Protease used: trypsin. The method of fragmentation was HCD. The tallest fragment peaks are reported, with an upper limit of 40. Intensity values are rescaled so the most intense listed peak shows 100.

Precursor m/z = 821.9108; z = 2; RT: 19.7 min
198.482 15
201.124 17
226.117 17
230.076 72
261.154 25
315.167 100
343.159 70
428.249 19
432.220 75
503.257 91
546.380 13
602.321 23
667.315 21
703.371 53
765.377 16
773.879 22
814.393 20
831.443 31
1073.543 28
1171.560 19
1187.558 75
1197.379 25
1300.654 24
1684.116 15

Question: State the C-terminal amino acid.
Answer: K, lysine.

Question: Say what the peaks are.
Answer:
ion	m/z
y2 +NK	261.154
y4 +GN	432.220
y5 +A	503.257
y6 +V	602.321
y7 +T	703.371
y10 +NQQ	1073.543
y11 +N	1187.558
y12 +I	1300.654
b3 +GGD	230.076
b4 +I	343.159
y8-NH3	814.393
a4	315.167
TV internal	201.124

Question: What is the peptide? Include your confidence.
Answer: GGDIINNQQTVAGNNK - high

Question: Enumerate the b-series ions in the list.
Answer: b3 and b4.